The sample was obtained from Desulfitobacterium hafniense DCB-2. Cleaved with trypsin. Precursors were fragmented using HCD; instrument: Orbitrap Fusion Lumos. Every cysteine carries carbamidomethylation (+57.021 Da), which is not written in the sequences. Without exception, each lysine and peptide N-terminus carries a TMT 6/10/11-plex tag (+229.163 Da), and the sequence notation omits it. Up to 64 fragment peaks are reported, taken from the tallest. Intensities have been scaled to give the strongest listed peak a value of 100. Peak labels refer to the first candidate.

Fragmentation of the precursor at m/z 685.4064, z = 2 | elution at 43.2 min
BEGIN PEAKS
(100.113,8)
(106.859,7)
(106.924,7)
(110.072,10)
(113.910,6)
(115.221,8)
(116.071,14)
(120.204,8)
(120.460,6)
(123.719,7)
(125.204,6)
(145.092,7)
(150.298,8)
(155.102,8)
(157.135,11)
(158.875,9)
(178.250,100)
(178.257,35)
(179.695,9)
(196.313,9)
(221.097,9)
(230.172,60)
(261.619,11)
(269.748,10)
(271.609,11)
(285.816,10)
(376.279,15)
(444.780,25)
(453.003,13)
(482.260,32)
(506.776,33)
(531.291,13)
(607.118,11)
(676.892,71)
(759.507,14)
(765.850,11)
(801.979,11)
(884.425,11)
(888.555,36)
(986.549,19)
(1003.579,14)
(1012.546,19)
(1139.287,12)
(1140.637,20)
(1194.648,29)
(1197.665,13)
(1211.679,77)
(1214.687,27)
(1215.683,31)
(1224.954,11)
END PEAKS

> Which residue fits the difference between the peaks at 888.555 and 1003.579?
The spacing comes out at 115.024. That corresponds to aspartate (D), residue mass 115.027.

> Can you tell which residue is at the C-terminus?
K = lysine.

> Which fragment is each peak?
y1 376.279
y4 759.507
y5 888.555
y5²⁺ 444.780
y6 1003.579
b2 482.260
y6-NH3 986.549
precursor-NH3²⁺ 676.892
imm H 110.072
cleaved tag 230.172

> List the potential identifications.
HDENIRK - probable

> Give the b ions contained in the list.
b2.

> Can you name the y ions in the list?
y1, y4, y5 and y6.

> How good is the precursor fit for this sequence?
The m/z should be 685.4012 in theory, so the error is +7.5 ppm.

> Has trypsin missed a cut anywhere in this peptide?
1 left uncut: after R6.